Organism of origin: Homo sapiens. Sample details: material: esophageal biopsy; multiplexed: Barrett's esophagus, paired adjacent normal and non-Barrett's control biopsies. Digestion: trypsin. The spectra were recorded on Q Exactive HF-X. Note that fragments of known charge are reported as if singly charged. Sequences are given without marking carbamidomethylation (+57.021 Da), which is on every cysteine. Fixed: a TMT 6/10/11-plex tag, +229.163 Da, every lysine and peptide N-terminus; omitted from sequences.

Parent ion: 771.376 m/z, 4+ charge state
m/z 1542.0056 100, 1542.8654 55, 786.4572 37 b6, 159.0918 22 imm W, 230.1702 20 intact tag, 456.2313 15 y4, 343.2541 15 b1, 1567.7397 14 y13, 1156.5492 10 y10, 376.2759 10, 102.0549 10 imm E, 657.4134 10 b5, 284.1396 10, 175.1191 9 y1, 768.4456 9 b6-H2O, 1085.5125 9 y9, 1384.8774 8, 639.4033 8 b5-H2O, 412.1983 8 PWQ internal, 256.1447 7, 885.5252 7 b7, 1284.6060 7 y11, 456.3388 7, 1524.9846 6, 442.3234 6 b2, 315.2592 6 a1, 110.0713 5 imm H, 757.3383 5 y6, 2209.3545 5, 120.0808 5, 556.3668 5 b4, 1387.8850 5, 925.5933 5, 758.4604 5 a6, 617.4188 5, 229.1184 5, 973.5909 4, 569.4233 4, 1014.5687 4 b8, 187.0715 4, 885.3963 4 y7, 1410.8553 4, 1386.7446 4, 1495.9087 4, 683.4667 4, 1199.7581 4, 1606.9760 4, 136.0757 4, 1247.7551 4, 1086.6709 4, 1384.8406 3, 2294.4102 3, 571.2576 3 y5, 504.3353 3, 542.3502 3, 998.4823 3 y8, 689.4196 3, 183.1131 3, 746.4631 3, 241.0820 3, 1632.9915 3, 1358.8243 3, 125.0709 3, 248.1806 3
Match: IVGGTEVEEGEWPWQASLQWDGSHR
Match confidence: 99%
Also possible: -
Molecular formula: C135[13C]4H201N36[15N]O43
Calculated monoisotopic mass: 3081.4784 Da
Share of listed intensity explained: 45%
Bond coverage: 17 of 24
Protein: Transmembrane protease serine 11E (TMPRSS11E, Q9UL52)
Protein's organism: Homo sapiens
Neutral mass: 3081.475 Da
Stretches of unproven order: E9-W12, P13-W14, G22-H24